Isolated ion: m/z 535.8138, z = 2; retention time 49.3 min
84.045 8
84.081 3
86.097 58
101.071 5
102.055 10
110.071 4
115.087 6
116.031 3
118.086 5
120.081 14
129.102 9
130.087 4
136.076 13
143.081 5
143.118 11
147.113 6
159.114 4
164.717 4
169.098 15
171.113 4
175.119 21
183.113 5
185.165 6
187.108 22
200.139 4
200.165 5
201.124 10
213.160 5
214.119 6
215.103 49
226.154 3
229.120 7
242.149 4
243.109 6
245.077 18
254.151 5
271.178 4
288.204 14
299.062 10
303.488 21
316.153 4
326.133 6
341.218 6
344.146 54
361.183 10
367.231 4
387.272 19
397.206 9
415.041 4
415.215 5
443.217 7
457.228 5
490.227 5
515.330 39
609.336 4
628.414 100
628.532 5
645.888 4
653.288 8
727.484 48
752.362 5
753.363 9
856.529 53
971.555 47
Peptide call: VDEVLQVLR (0.99)
Elemental formula: C47H83N13O15; Calculated monoisotopic mass: 1069.6132 Da; From protein: LD45836p (Vps37B, Q9VN88); Protein positions: 35-43; Measured neutral mass: 1069.613 Da
Ions assigned: y1 at 175.119 | y2 at 288.204 | y3 at 387.272 | y4 at 515.330 | y5 at 628.414 | y6 at 727.484 | y7 at 856.529 | y8 at 971.555 | b2 at 215.103 | b3 at 344.146 | b4 at 443.217 | y2-NH3 at 271.178 | b3-H2O at 326.133 | a2 at 187.108 | a3 at 316.153 | int(VL-CO) at 185.165 | int(EV-CO) at 201.124 | int(VL) at 213.160 | int(EV) at 229.120 | int(LQ) at 242.149 | int(DE) at 245.077 | int(VLQ) at 341.218 | int(DEVL) at 457.228 | imm E-H2O at 84.045 | imm L/I at 86.097 | imm Q at 101.071 | imm E at 102.055

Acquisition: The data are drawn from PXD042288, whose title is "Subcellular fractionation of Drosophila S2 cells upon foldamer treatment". The sample was prepared from Drosophila melanogaster. Experimental condition: material: cultured cells; medium: Schneider's Drosophila medium; time: 48 h. Digestion: trypsin. Fragmentation was carried out by HCD, with Q Exactive HF as the instrument.